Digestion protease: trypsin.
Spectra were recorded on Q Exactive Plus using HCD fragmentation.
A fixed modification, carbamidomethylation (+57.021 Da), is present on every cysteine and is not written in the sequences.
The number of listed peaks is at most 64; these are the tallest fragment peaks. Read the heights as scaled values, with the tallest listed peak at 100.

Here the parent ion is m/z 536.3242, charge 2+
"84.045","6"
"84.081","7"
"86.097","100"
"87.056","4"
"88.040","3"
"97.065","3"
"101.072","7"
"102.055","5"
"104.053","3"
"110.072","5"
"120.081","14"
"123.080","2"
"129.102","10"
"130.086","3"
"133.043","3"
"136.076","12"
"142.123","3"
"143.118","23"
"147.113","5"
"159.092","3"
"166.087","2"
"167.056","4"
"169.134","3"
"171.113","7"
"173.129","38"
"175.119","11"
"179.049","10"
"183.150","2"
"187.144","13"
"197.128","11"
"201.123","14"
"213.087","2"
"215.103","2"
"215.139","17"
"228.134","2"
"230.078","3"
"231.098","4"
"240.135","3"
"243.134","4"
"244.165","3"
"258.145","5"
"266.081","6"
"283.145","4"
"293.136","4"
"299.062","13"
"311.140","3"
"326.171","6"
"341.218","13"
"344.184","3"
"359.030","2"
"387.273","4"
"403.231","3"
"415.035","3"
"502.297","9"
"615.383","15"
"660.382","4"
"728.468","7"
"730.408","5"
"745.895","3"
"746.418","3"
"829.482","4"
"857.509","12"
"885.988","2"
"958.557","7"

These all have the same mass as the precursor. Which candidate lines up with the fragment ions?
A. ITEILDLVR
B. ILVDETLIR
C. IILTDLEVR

ITEILDLVR, labeled A.

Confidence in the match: confident
Ions assigned: y1 = 175.119, y3 = 387.273, y4 = 502.297, y5 = 615.383, y6 = 728.468, y7 = 857.509, y8 = 958.557, b2 = 215.139, b3 = 344.184, b2-H2O = 197.128, b3-H2O = 326.171, a2 = 187.144, TE-H2O internal = 213.087, TE internal = 231.098, EI internal = 243.134, E-H2O immonium = 84.045, L/I immonium = 86.097, D immonium = 88.040, E immonium = 102.055